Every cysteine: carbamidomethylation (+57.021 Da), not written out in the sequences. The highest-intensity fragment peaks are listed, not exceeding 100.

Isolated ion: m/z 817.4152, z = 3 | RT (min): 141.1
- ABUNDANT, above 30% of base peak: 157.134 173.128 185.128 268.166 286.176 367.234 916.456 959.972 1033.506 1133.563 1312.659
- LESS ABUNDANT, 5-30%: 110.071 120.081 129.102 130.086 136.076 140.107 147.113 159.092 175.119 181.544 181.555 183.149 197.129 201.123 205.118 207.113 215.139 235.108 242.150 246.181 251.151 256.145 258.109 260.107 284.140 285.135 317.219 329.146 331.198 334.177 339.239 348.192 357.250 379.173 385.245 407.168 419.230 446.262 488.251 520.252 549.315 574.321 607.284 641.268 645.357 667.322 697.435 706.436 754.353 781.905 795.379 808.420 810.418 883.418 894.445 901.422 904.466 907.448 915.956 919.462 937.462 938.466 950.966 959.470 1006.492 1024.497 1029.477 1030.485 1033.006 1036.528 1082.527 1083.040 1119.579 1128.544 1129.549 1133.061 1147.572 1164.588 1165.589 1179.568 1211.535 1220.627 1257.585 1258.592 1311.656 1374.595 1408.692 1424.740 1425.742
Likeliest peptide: AITVFSPDGHLFQ[+0.9840]VEYAQEAVK
How sure: 0.80
Other contenders: AITVFSPDGHLFQVEYAQEAVK with an M+1 precursor, 0.05
Deamidation and a 13C precursor both add about 1 Da.
Peak assignments under the best match:
* 110.071 = immonium H
* 120.081 = immonium F
* 129.102 = y1-H2O+
* 130.086 = y1-NH3+
* 136.076 = immonium Y
* 147.113 = y1+
* 157.134 = a2+
* 173.128 = int(TV-CO)
* 185.128 = b2+
* 197.129 = int(IT-H2O)
* 201.123 = int(TV)
* 207.113 = int(FS-CO)
* 215.139 = int(IT)
* 235.108 = int(FS)
* 246.181 = y2+
* 251.151 = int(HL)
* 258.109 = int(QE)
* 268.166 = b3-H2O+
* 286.176 = b3+
* 317.219 = y3+
* 329.146 = int(AQE)
* 334.177 = int(VFS)
* 348.192 = int(TVF)
* 357.250 = a4+
* 367.234 = b4-H2O+
* 385.245 = b4+
* 407.168 = int(PDGH)
* 446.262 = y4+
* 520.252 = int(PDGHL)
* 574.321 = y5+
* 645.357 = y6+
* 667.322 = int(PDGHLF)
* 781.905 = y13++
* 808.420 = y7+
* 810.418 = y14++
* 894.445 = b16-H2O++
* 907.448 = y16-H2O++
* 916.456 = y16++
* 919.462 = y8-H2O+
* 937.462 = y8+
* 938.466 = y8+ isotope
* 950.966 = y17-H2O++
* 959.972 = y17++
* 1024.497 = y18-H2O++
* 1033.506 = y18++
* 1036.528 = y9+
* 1083.040 = y19++
* 1133.563 = y20++
* 1147.572 = y10-H2O+
* 1165.589 = y10+
* 1312.659 = y11+
* 1408.692 = y12-NH3+
* 1425.742 = y12+

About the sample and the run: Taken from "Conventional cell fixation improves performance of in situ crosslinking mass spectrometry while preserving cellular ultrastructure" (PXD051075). Species listed for the study: Escherichia coli and Homo sapiens. Live, formaldehyde-fixed or fixed+permeabilized A549 cells labeled with 1 mM NHS ester for 30 min, Tris-quenched, formaldehyde reversed by boiling, SP3 cleanup, trypsin digest, C18 ZipTip; nanoLC C18 50 cm, Orbitrap Eclipse DDA stepped HCD. The sample: strain: A549; material: cells; treatment: no fixation; dose: 1 mM labeling reagent; time: 30 min labeling; medium: Ham's F-12K with 10% FBS. Peptides were generated by digestion with trypsin. Data were collected with HCD fragmentation on Orbitrap Eclipse.